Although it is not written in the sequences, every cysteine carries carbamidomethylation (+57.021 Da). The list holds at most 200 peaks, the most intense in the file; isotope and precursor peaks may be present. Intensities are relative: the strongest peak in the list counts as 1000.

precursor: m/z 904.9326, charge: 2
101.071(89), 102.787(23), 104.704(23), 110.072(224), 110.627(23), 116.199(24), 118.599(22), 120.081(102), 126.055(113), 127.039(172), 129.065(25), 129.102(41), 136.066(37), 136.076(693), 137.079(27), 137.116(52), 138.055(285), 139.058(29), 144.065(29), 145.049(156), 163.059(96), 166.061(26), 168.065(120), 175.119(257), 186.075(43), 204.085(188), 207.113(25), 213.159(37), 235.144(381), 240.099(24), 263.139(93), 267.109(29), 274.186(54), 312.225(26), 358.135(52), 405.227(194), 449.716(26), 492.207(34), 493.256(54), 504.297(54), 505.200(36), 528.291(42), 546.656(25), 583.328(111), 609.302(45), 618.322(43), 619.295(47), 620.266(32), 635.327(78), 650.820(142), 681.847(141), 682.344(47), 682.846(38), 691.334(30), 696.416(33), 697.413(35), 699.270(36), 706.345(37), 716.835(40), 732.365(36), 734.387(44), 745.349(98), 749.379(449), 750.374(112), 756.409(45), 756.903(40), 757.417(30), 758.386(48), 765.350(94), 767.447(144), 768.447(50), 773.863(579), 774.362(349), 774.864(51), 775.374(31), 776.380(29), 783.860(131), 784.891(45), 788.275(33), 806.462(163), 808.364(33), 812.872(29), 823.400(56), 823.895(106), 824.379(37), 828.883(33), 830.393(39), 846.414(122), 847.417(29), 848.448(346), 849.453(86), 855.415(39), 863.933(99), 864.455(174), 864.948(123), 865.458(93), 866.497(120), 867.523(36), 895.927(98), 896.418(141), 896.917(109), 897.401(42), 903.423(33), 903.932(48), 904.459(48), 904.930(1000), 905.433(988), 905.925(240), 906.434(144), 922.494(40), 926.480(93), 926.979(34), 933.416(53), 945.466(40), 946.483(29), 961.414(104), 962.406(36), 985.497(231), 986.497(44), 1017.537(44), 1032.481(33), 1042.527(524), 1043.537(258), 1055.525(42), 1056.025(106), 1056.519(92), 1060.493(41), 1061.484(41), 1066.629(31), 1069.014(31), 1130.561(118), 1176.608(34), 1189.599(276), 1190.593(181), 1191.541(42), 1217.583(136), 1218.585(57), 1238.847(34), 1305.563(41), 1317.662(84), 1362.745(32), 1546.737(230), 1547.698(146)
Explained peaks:
- y1 +R, 175.12
- y2 +V, 274.19
- y3 +M, 405.23
- y4 +V, 504.30
- y5 +M, 635.33
- y6 +N, 749.38
- y7 +V, 848.45
- y8 +H, 985.50
- y8++, 493.26
- y9 +G, 1042.53
- y10 +F, 1189.60
- y11 +Q, 1317.66
- y12++ +D, 716.84
- y13++ +G, 745.35
- y14 +G, 1546.74
- y14++, 773.86
- y15++ +V, 823.40
- b2 +YV, 263.14
- b5 +GGD, 492.21
- b6 +Q, 620.27
- b9 +FGH, 961.41
- b10 +V, 1060.49
- b12 +NM, 1305.56
- y11-NH3++, 650.82
- y14-NH3++, 765.35
- a2, 235.14
- a9, 933.42
- a10, 1032.48
- prec-H2O++, 895.93
- prec-NH3++, 896.42
- prec++, 904.93
- int. GGDQ, 358.14
- imm(Q), 101.07
- imm(H), 110.07
- imm(F), 120.08
- imm(Y), 136.08
- imm(Y) isotope, 137.08
- y14++ isotope, 774.36
- y14++ 2nd isotope, 774.86
- y15++ isotope, 823.90
- y7 isotope, 849.45
- prec-NH3++ isotope, 896.92
- prec++ isotope, 905.43
- y8 isotope, 986.50
- y9 isotope, 1043.54
- y10 isotope, 1190.59
Possible sequences: {"YVGGDQFGHVNMVMVR": "firm, 99%"}
PTMs: none; Theoretical neutral mass: 1807.8498 Da; Backbone bonds with an ion: 15 of 15; Source protein: Protein ILRUN (ILRUN, Q9H6K1); Residues whose order the peaks leave open: none

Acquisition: Material from Homo sapiens was analysed. Sample conditions: material: cultured cells; method: SILAC triplex (light, medium, heavy), Q Exactive HCD DDA; mixed cell types: embryonic stem cells, embryonic stem cell-derived MSC, bone marrow-derived MSC; extract: cytosolic protein fraction; fraction: 8. Protein digestion was performed with trypsin. MS2 fragmentation method: HCD.